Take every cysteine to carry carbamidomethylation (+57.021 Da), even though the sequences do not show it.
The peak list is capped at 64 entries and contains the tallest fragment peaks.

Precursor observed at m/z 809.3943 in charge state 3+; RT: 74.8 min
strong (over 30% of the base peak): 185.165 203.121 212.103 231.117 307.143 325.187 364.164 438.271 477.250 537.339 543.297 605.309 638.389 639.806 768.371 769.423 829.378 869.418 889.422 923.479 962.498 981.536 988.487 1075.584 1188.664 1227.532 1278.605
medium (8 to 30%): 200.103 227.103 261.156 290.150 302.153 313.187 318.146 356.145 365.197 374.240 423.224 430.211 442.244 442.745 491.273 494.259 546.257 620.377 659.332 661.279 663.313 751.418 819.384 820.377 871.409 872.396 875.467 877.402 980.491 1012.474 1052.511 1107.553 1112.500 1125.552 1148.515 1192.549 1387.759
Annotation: {"y2 +CK": 307.143, "y3 +G": 364.164, "y4 +L": 477.250, "y6 +GA": 605.309, "y7 +Y": 768.371, "y8 +T": 869.418, "y10 +DQ": 1112.500, "y11 +D": 1227.532, "y15²⁺": 829.378, "b2 +PN": 212.103, "b3 +L": 325.187, "b4 +L": 438.271, "b5 +V": 537.339, "b6 +T": 638.389, "b7 +M": 769.423, "y15-H2O²⁺": 820.377, "b6-H2O": 620.377, "b7-H2O": 751.418, "internal PGY": 318.146, "internal PGYLD": 546.257, "internal PGYLDD": 661.279}
Potential peptides: {"PNLLVTMPGYLDDQTYGALGCK": "very high"}
Calculated mass: 2425.1658 Da | Matched intensity: 37% | Bond coverage: 14 of 21 | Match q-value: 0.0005 | Observed mass: 2425.161 Da | Order not fixed by the main ion series: P1-N2, P8-L11, D13-Q14, G17-A18, C21-K22

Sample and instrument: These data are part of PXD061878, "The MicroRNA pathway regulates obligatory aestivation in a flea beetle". Sample organism: Psylliodes chrysocephalus. Experimental condition: material: whole body, adult females (pool of 4). Proteins were cut into peptides with trypsin. Acquisition: HCD on Q Exactive.